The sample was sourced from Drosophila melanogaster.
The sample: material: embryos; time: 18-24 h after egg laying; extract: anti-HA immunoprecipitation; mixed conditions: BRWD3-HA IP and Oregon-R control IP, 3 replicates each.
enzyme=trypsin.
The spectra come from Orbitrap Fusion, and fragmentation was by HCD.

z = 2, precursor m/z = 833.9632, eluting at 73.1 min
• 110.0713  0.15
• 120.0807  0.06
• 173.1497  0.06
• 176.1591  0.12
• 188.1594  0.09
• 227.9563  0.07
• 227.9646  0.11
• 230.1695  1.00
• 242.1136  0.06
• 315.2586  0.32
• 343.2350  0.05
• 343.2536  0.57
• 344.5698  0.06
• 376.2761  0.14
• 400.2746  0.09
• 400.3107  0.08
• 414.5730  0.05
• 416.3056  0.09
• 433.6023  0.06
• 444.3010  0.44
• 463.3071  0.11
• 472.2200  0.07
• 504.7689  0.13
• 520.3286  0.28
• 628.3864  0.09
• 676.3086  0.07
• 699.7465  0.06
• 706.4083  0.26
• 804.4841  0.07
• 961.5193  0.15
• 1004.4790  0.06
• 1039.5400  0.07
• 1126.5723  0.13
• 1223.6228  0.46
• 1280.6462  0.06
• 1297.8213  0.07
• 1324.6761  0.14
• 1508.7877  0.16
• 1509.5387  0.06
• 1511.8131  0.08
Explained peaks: 376.2761 (y1), 463.3071 (y2), 520.3286 (y3), 706.4083 (y4), 1039.5400 (y7), 1126.5723 (y8), 1223.6228 (y9), 1324.6761 (y10), 343.2536 (b1), 444.3010 (b2), 628.3864 (b4), 961.5193 (b7), 315.2586 (a1), 416.3056 (a2), 242.1136 (int. PSG), 120.0807 (Imm-F), 230.1695 (intact tag)
Candidate: [TMT6plex]-LTPSGFEWGSK[TMT6plex] - 99%
Error: -0.8 ppm
Intensity explained: 70%
Cleavages seen: 8 of 10
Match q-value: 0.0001
Source protein: Pre-mRNA-processing-splicing factor 8 (Prp8, A1Z8U0)
Species: Drosophila melanogaster
Residues whose order the peaks leave open: G5-E7